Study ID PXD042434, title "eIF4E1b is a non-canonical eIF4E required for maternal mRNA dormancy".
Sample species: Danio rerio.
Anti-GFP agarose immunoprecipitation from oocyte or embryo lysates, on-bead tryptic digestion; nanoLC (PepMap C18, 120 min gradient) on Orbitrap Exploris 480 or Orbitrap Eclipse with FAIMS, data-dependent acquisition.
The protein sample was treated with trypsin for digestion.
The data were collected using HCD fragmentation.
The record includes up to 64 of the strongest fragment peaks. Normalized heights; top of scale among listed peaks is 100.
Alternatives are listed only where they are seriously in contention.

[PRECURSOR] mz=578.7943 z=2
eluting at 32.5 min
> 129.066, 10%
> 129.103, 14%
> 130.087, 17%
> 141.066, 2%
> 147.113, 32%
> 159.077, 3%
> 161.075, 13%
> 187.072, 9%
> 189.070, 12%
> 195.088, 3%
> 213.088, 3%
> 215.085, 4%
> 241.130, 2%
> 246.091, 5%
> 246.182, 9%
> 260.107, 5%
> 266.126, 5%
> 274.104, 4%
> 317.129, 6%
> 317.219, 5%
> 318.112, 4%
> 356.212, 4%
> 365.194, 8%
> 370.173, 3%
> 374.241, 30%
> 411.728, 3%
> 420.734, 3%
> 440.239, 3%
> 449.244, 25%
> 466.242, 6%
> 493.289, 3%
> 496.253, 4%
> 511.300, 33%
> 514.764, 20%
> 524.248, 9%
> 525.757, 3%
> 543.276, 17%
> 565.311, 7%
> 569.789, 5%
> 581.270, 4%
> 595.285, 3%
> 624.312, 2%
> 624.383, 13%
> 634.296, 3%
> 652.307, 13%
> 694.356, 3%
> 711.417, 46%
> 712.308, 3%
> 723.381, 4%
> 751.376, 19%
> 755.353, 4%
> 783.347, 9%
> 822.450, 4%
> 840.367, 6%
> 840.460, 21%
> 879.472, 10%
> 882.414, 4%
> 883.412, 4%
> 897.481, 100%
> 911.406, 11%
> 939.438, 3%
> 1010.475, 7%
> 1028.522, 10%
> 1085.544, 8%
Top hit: AGMGESLHGAVK
P(correct): 99%
Lower-ranked matches: n/a
Modified residues: none
Precursor mass error: +2.9 ppm
Intensity explained: 84%
Backbone bonds with an ion: 11 of 11
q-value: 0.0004
Protein: Myosin-9a isoform X1 (myh9a, A0A8M2BD16)
Species: Danio rerio
Specificity: one end was not made by the enzyme
Explained peaks:
- b2, 129.07
- y1-H2O, 129.10
- y1-NH3, 130.09
- y1, 147.11
- internal GE-CO, 159.08
- internal GM-CO, 161.08
- internal GE, 187.07
- internal GM, 189.07
- internal HG, 195.09
- internal GMG, 246.09
- y2, 246.18
- b3, 260.11
- internal HGA, 266.13
- internal GES, 274.10
- b4, 317.13
- y3, 317.22
- internal MGE, 318.11
- y7++, 356.21
- internal HGAV, 365.19
- y4, 374.24
- y8-H2O++, 411.73
- y8++, 420.73
- y9-H2O++, 440.24
- y9++, 449.24
- y5, 511.30
- y10++, 514.76
- y11++, 543.28
- precursor-H2O++, 569.79
- y6, 624.38
- y7, 711.42
- a8, 755.35
- b8, 783.35
- y8-H2O, 822.45
- b9, 840.37
- y8, 840.46
- y9-H2O, 879.47
- a10, 883.41
- y9, 897.48
- b10, 911.41
- b11, 1010.48
- y10, 1028.52
- y11, 1085.54